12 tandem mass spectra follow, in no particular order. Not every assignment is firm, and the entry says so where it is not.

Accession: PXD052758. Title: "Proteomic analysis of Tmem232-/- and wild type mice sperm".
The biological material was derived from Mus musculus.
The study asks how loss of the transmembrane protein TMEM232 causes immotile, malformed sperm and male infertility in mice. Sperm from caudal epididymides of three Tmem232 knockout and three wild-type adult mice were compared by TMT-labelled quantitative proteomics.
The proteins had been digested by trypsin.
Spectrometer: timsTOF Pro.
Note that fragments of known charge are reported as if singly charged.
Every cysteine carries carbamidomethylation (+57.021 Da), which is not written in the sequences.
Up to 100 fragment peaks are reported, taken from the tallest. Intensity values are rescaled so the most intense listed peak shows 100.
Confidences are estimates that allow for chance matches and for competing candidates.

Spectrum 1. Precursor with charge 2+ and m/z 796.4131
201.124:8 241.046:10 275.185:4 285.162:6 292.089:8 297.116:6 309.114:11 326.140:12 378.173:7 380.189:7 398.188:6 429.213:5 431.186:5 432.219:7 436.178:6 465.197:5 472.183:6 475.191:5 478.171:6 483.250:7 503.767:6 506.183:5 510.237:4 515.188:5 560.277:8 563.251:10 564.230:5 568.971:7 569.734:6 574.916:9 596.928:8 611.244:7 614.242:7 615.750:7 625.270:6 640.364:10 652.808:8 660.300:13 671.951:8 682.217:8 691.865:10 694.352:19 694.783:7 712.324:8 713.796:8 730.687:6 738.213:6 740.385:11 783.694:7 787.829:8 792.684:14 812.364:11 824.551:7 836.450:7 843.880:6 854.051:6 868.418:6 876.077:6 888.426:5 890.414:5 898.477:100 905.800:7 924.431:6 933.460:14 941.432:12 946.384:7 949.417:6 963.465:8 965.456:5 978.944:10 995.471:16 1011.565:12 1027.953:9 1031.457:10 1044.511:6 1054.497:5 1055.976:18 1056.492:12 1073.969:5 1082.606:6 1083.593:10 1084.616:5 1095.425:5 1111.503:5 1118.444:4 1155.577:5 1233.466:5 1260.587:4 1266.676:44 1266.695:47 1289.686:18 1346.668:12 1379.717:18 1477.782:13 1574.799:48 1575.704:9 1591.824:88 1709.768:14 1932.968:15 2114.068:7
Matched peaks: {"309.114": "b3-17", "326.140": "b3", "432.219": "y3", "510.237": "b5", "560.277": "y4", "563.251": "b6-18", "564.230": "b6-17", "694.352": "b7", "898.477": "y7", "1011.565": "y8", "1082.606": "y9", "1266.676": "y11", "1477.782": "y13", "1591.824": "precursor"}
Candidates, best first:
#1 NPNPSALPQLQEQR [very strong, 99%]
Cleavages seen: 7 of 13
Measured neutral mass: 1590.812 Da

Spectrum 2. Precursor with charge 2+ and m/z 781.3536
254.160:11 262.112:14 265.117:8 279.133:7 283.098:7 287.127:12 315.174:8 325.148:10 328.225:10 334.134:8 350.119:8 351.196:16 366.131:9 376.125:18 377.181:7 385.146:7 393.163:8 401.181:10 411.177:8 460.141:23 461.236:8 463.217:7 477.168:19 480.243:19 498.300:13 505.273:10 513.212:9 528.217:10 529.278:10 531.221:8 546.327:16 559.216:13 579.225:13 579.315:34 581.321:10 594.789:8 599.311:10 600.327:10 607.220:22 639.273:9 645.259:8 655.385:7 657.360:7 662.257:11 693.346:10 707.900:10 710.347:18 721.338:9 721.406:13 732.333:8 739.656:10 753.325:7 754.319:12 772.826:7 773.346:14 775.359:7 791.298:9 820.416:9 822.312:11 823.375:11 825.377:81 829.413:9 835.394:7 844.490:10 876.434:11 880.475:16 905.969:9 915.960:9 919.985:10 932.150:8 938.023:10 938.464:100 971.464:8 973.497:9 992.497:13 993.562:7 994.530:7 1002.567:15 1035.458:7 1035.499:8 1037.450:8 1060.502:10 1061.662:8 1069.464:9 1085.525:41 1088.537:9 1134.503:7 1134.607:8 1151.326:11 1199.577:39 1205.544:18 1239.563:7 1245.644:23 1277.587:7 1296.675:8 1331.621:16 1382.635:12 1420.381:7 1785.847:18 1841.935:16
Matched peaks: {"351.196": "y3", "460.141": "b5-17", "463.217": "y4-17", "477.168": "b5", "480.243": "y4", "579.315": "y5", "607.220": "b6-17", "710.347": "y6", "772.826": "precursor-17(2+)", "825.377": "y7", "938.464": "y8", "1085.525": "y9", "1199.577": "y10"}
Candidates, best first:
#1 SGSMNFIDMVEGFK [very strong, 99%]
Cleavages seen: 8 of 13
Measured neutral mass: 1560.693 Da

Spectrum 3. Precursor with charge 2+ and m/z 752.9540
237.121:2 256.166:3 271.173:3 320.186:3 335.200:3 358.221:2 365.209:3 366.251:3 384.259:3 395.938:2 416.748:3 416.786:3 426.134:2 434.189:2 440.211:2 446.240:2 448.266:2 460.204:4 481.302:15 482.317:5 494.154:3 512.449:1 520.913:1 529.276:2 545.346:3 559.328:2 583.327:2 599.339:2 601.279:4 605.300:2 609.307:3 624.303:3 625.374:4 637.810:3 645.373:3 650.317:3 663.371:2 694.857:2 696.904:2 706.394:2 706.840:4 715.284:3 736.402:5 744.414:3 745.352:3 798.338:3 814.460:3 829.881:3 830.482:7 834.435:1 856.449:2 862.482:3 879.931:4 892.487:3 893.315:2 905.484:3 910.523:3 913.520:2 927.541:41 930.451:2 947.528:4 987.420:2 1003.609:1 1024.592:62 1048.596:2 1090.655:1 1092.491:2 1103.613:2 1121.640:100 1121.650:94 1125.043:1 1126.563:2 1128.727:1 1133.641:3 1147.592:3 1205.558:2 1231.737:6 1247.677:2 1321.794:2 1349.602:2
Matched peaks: {"256.166": "b3", "366.251": "b4-18", "384.259": "b4", "625.374": "y11(2+)", "645.373": "y5-17", "830.482": "y7", "910.523": "y8-17", "927.541": "y8", "1024.592": "y9", "1121.650": "y10"}
Candidates, best first:
#1 LAAKPPPPAVFLQR [strong, 90%]
Cleavages seen: 5 of 13
Measured neutral mass: 1503.893 Da

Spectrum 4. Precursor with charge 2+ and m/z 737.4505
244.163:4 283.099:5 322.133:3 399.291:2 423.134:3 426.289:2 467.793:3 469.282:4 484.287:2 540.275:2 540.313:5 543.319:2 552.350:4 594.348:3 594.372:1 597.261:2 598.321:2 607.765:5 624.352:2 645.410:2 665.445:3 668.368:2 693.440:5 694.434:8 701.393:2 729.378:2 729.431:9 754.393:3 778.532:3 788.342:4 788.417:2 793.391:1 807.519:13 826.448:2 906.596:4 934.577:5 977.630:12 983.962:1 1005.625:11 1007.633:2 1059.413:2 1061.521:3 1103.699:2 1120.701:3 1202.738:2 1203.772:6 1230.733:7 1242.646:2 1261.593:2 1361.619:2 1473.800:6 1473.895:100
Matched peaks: {"244.163": "y2", "426.289": "b4", "467.793": "b9(2+)", "469.282": "y4", "540.313": "y5", "543.319": "b11-17(2+)", "594.348": "y11-17(2+)", "594.372": "b6", "665.445": "a7", "668.368": "y6", "693.440": "b7", "934.577": "b9", "977.630": "a10", "1005.625": "b10", "1202.738": "a12", "1230.733": "b12", "1473.895": "precursor"}
Candidates, best first:
#1 GVLRPAVLQAPQPK [very strong, 99%]
Cleavages seen: 7 of 13
Measured neutral mass: 1472.886 Da

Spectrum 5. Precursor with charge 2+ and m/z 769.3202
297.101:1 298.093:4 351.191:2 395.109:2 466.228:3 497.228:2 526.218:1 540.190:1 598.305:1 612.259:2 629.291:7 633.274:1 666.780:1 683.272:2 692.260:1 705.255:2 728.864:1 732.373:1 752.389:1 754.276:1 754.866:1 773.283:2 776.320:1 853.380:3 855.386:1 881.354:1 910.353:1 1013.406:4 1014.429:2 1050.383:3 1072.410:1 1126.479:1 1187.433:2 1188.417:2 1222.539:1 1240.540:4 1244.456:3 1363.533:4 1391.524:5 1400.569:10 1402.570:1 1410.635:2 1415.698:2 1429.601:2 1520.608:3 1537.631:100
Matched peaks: {"298.093": "b2", "395.109": "b3-17", "466.228": "y4", "612.259": "y5-17", "629.291": "y5", "754.276": "b6-18", "853.380": "y7", "1013.406": "y8", "1072.410": "b8", "1187.433": "b9", "1222.539": "y10-18", "1240.540": "y10", "1244.456": "b10", "1363.533": "a11", "1391.524": "b11", "1400.569": "y11", "1537.631": "precursor"}
Candidates, best first:
#1 HCNLCSHYDGFK [very strong, 99%]
Cleavages seen: 9 of 11
Measured neutral mass: 1536.626 Da

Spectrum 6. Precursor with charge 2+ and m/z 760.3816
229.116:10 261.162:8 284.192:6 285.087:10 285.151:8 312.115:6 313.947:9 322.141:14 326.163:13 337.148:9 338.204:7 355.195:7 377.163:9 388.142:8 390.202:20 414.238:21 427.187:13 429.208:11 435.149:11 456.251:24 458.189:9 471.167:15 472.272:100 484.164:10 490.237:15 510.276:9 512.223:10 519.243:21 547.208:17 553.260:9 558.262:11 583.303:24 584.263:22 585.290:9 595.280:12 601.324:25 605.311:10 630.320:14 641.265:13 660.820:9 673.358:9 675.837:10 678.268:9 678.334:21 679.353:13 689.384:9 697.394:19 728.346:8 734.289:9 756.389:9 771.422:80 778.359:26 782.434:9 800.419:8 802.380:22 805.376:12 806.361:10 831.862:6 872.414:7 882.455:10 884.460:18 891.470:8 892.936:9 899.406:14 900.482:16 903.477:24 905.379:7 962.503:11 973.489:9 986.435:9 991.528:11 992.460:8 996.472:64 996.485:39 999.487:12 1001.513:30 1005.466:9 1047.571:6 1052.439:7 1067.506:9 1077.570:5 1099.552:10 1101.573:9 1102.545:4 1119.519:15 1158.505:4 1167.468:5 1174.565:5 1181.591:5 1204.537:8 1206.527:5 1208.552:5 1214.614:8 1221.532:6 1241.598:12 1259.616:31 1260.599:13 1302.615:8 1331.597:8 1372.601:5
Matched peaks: {"261.162": "b2", "390.202": "b3", "472.272": "y4", "519.243": "b4", "583.303": "y5-18", "601.324": "y5", "678.334": "y12-17(2+)", "771.422": "y7", "778.359": "a7", "806.361": "b7", "882.455": "y8-18", "900.482": "y8", "1001.513": "y9", "1241.598": "y11-18", "1259.616": "y11"}
Candidates, best first:
#1 FLEETEGIEPEVK [very strong, 99%]
Cleavages seen: 8 of 12
Measured neutral mass: 1518.749 Da

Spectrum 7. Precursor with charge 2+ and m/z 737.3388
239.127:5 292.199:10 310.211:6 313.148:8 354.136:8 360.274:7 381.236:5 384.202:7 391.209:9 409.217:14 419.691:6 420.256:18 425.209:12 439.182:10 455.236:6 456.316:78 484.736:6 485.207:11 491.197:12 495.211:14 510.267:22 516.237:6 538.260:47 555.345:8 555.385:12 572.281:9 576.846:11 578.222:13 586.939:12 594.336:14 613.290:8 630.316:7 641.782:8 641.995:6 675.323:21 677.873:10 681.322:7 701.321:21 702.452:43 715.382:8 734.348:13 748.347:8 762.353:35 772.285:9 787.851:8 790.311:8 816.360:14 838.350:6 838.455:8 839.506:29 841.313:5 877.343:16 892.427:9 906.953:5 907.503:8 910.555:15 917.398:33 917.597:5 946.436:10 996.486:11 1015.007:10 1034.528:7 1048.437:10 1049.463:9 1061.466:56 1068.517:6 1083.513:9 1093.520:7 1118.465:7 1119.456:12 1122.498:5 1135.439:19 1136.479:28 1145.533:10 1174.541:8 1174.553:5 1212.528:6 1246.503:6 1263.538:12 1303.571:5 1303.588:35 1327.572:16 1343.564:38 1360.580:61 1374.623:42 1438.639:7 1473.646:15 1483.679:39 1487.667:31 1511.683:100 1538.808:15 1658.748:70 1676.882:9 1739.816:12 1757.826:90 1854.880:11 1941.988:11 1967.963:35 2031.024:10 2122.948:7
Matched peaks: {"425.209": "y3", "572.281": "y4", "701.321": "y5", "816.360": "y6", "917.398": "y7", "1048.437": "y8", "1049.463": "b9", "1118.465": "y9-17", "1212.528": "b10", "1246.503": "y10-17", "1263.538": "y10", "1343.564": "y11-17", "1360.580": "y11"}
Candidates, best first:
#1 IPQSMTDEFYSR [strong, 90%]
Cleavages seen: 9 of 11
Measured neutral mass: 1472.663 Da

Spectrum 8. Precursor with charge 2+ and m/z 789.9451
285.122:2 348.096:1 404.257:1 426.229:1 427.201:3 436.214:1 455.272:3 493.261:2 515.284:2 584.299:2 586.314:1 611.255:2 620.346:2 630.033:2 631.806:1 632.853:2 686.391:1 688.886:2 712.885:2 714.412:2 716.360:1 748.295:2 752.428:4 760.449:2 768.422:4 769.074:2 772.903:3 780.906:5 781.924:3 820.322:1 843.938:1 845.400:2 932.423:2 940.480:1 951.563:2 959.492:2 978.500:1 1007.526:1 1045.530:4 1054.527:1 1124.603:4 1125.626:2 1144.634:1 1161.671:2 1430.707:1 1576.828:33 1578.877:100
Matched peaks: {"455.272": "b4", "688.886": "y12-17(2+)", "752.428": "b7", "1124.603": "y10", "1144.634": "b11", "1578.877": "precursor"}
Candidates, best first:
#1 ANLRPVTPTHGFLR [weak, 60%]
Measured neutral mass: 1577.876 Da

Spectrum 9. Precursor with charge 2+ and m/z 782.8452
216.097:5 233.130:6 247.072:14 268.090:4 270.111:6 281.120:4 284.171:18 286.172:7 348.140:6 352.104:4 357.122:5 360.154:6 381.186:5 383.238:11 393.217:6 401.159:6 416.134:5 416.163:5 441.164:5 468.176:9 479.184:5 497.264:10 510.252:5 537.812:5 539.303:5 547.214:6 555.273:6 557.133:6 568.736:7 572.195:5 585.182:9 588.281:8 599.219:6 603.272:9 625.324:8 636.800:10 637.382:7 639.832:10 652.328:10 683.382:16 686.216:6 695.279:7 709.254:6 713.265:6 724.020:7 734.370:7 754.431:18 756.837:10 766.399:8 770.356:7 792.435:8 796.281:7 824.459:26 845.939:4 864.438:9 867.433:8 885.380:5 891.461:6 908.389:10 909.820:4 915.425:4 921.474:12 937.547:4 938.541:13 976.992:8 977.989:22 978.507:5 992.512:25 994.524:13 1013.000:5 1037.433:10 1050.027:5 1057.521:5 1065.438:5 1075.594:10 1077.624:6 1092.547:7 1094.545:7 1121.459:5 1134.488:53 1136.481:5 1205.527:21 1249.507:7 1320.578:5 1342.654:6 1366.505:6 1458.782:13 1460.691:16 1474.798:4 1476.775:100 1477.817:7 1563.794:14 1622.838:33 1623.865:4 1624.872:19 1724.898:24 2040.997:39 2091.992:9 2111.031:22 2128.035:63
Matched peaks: {"247.072": "b2", "360.154": "b3", "603.272": "y10(2+)", "908.389": "y7", "1037.433": "y8", "1134.488": "y9", "1205.527": "y10"}
Candidates, best first:
#1 DMIAPENEEVMMR [strong, 90%]
Cleavages seen: 5 of 12
Measured neutral mass: 1563.676 Da

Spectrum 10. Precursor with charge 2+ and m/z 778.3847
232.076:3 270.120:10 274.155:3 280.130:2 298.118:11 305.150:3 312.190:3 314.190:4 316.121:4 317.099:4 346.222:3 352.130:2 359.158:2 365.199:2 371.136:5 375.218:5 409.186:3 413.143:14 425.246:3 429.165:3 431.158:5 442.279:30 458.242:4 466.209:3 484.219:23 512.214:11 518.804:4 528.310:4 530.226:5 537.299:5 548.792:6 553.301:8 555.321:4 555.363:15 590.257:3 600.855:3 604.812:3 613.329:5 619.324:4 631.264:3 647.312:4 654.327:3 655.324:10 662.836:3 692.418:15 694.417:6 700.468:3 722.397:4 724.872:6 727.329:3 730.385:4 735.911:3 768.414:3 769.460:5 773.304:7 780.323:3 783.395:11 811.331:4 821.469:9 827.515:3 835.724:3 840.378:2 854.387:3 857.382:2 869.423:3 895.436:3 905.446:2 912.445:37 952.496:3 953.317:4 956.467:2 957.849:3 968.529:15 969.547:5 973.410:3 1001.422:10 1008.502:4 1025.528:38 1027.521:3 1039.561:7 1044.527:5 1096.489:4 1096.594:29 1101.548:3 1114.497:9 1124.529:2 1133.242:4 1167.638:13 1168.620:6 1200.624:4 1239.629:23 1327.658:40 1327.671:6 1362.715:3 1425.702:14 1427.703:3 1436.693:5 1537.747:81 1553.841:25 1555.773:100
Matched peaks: {"371.136": "b3-18", "425.246": "y4-17", "442.279": "y4", "548.792": "y10(2+)", "555.363": "y5", "655.324": "y12-18(2+)", "692.418": "y6", "821.469": "y7", "968.529": "y8", "1001.422": "b9", "1039.561": "y9", "1096.489": "b10-18", "1096.594": "y10", "1114.497": "b10", "1167.638": "y11", "1327.658": "y12", "1555.773": "precursor"}
Candidates, best first:
#1 EVCAGAFEHLPGLR [very strong, 99%]
Cleavages seen: 9 of 13
Measured neutral mass: 1554.755 Da

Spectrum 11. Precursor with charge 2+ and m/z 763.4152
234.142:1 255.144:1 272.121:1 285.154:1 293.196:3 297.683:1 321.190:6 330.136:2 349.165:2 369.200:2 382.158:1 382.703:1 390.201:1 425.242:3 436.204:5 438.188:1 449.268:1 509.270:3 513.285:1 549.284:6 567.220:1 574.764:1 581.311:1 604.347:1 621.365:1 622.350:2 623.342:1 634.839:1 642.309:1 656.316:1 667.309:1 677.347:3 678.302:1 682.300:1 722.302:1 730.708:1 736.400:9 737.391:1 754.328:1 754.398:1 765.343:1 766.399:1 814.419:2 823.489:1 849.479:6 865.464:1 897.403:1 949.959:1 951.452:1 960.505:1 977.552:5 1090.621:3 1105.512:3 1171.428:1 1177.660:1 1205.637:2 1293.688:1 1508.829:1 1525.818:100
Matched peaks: {"234.142": "y2", "349.165": "y3", "436.204": "y4", "549.284": "y5", "754.398": "precursor-18(2+)", "960.505": "b9-17", "977.552": "b9", "1090.621": "b10", "1177.660": "b11", "1525.818": "precursor"}
Candidates, best first:
#1 LIHAASERVLSDSK [strong, 90%]
Cleavages seen: 4 of 13
Measured neutral mass: 1524.816 Da

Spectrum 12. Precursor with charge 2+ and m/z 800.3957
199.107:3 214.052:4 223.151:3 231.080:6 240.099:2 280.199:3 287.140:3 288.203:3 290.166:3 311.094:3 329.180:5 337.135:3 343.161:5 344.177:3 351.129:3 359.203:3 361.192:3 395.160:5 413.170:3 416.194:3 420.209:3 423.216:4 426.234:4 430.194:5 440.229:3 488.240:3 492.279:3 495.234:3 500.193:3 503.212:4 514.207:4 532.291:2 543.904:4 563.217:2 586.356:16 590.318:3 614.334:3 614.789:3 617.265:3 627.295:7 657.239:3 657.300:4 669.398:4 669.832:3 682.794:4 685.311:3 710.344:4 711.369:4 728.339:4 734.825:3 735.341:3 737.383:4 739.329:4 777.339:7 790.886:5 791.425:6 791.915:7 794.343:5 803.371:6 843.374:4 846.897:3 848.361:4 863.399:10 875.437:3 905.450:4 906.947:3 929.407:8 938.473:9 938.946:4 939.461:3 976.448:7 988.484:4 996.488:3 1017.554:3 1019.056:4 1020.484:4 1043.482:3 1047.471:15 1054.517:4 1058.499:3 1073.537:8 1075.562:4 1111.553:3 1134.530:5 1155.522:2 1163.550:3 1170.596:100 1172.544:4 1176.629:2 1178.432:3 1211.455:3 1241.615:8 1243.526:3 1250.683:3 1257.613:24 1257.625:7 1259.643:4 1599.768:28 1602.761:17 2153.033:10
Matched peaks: {"343.161": "b3", "413.170": "b4-17", "430.194": "b4", "737.383": "b7", "863.399": "y7", "1073.537": "y9", "1170.596": "y10", "1257.625": "y11"}
Candidates, best first:
#1 DNLSPPLGQCLTER [strong, 90%]
Cleavages seen: 4 of 13
Measured neutral mass: 1598.777 Da